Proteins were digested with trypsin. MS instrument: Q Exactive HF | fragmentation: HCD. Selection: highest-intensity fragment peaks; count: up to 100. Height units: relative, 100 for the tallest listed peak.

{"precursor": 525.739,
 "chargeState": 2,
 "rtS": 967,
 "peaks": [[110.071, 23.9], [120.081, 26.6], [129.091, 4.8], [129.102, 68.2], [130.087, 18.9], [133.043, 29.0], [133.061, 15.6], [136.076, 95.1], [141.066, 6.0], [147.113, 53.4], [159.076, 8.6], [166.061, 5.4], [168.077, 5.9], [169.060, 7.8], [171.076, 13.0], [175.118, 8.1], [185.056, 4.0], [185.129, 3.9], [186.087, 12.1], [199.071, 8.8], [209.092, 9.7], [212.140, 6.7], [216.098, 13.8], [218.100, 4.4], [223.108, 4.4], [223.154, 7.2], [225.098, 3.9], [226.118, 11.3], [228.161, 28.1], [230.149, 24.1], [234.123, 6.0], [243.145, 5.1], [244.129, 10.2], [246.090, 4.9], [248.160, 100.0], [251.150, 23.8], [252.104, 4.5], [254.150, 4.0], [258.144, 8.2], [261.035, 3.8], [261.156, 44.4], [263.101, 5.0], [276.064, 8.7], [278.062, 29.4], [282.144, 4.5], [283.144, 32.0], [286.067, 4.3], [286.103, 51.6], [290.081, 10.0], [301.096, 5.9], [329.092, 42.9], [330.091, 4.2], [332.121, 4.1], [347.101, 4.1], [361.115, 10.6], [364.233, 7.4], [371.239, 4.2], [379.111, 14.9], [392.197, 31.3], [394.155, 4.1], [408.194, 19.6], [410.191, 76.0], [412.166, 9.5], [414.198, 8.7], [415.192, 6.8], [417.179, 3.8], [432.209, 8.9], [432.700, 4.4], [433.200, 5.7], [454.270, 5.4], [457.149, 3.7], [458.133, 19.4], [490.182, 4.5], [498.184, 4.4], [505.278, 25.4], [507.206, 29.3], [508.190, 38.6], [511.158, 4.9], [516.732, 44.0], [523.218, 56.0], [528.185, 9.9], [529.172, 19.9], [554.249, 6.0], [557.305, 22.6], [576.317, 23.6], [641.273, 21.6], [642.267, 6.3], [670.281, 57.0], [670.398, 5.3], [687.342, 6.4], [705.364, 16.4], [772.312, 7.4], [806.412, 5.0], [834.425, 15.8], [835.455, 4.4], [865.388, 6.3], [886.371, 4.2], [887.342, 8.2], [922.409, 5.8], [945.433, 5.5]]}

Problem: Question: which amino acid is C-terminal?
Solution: Lysine [K].

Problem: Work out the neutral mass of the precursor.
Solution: 1049.463 Da, which is the difference m/z − 1.00728 multiplied by 2.

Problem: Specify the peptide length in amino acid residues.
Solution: Length: 9 residues.

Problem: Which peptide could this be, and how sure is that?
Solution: QGC[+57.0215]EALMNK (very strong)

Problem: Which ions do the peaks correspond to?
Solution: 129.102 [y1-H2O], 130.087 [y1-NH3], 133.043 [C(cam) immonium], 147.113 [y1], 168.077 [b2-H2O], 169.060 [b2-NH3], 186.087 [b2], 243.145 [y2-H2O], 244.129 [y2-NH3], 261.156 [y2], 329.092 [b3-NH3], 347.101 [int. GC[+57.0215]E], 361.115 [int. C[+57.0215]EA], 392.197 [y3], 433.200 [y7++], 457.149 [b4-H2O], 458.133 [b4-NH3], 505.278 [y4], 516.732 [precursor-H2O++], 528.185 [b5-H2O], 529.172 [b5-NH3], 576.317 [y5], 641.273 [b6-H2O], 687.342 [y6-H2O], 705.364 [y6], 772.312 [b7-H2O], 865.388 [y7], 887.342 [b8-NH3], 922.409 [y8]

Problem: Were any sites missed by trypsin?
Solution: Zero missed sites.

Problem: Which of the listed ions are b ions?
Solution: b2.

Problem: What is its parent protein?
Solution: Frizzled-1 (FZD1, A0A9L0SVC6), residues 201 to 209 (shared; other genes: 2).

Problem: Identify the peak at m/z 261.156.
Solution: m/z: 261.156 | Ion: y2 | Description: the last 2 residues (NK), charge 1+